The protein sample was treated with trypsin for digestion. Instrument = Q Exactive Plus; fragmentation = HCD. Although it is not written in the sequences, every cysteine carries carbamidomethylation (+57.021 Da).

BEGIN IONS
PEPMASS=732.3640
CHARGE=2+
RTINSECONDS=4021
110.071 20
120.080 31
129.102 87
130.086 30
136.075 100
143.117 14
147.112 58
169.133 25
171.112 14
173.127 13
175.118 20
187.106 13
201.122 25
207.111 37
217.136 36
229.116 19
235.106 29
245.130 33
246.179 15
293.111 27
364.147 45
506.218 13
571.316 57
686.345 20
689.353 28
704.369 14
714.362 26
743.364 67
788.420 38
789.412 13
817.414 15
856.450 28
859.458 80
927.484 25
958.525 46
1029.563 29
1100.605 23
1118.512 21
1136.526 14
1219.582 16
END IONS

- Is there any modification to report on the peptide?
  No, there is none to report.

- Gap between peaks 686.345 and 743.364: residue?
  Delta = 57.019; match: glycine (G) (residue mass 57.021).

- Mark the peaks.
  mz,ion
147.112,y1
571.316,y7
686.345,y8
743.364,y9
856.450,y10
927.484,y11
1219.582,y13
245.130,b2
1118.512,b11
129.102,y1-H2O
130.086,y1-NH3
201.122,y2-NH3
217.136,a2
143.117,int. LG-CO
171.112,int. LG
293.111,int. YE
364.147,int. YEA
136.075,imm Y

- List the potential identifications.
  #1 IMYEALGDGPAGAAK (99%)

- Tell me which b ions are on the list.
  b2 and b11.

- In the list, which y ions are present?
  y1, y7, y8, y9, y10, y11 and y13.

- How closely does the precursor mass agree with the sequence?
  theoretical_mz=732.3636; error=+0.6 ppm.

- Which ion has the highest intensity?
  The ion at m/z 136.075 is imm Y, corresponding to the immonium ion of tyrosine.